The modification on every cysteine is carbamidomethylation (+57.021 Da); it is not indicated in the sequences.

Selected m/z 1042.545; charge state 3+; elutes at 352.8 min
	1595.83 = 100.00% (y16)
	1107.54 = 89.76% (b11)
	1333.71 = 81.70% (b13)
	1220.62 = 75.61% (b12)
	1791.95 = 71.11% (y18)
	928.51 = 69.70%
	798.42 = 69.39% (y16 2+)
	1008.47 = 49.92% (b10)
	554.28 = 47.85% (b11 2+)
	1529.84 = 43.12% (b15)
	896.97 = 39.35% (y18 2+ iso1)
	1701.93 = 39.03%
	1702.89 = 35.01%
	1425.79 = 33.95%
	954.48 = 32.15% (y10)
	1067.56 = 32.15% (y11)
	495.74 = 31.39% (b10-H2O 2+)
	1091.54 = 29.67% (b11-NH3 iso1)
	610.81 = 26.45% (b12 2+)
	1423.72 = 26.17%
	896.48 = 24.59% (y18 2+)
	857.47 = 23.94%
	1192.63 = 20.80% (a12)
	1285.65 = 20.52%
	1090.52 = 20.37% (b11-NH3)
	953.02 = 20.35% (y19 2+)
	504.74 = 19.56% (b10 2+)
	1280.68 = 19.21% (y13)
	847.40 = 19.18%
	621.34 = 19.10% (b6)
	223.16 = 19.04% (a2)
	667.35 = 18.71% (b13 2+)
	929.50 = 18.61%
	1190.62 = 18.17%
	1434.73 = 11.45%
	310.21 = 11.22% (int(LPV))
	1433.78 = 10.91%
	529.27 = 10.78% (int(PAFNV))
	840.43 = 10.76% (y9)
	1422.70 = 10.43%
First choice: HIADLAGNSEVILPVPAFNVINGGSHAGNKL with an M+1 precursor (good)
Mods: none | Chemical formula: C139H222N40O42 | Theoretical neutral mass: 3123.6465 Da | Cleavages seen: 10 of 30 | Measured neutral mass: 3124.613 Da (M+1 peak) | Residues whose order the peaks leave open: H1-A6, G7-E10, P14-V15, P16-F18, N19-V20, G23-L31

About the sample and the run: Biological source: Homo sapiens. MS/MS fragmentation: HCD.